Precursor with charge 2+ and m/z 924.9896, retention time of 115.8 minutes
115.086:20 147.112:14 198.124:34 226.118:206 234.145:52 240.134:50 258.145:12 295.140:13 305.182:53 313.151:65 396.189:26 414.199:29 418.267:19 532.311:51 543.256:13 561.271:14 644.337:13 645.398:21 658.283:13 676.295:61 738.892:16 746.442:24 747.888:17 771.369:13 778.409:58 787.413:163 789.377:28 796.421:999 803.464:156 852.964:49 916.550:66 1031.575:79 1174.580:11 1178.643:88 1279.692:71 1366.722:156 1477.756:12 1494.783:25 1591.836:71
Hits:
#1 GSIPQSTFDIGTINLASK - very strong
Molecular formula: C81H133N21O28
Precursor error: +0.9 ppm
Share of listed intensity explained: 93%
Backbone bonds with an ion: 16 of 17
Taxon: Heligmosomoides polygyrus
Fragment matches: y1 (147.112), internal PQ-CO (198.124), internal PQ (226.118), y2 (234.145), b3-H2O (240.134), b3 (258.145), internal PQS-H2O (295.140), y3 (305.182), internal PQS (313.151), internal PQST (414.199), y4 (418.267), y5 (532.311), internal PQSTF (561.271), y6 (645.398), internal PQSTFD (676.295), y14-H2O^2+ (738.892), y7 (746.442), y14^2+ (747.888), y15-H2O^2+ (787.413), y15^2+ (796.421), y8 (803.464), y16^2+ (852.964), y9 (916.550), y10 (1031.575), y11 (1178.643), y12 (1279.692), y13 (1366.722), y14-NH3 (1477.756), y14 (1494.783), y15 (1591.836)

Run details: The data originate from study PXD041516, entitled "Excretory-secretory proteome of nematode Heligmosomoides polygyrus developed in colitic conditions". The sample is from Heligmosomoides polygyrus bakeri. Recorded for this sample: material: excretory-secretory products; time: L4 stage (6 days post infection). Protease: trypsin. Instrument = LTQ Orbitrap Elite.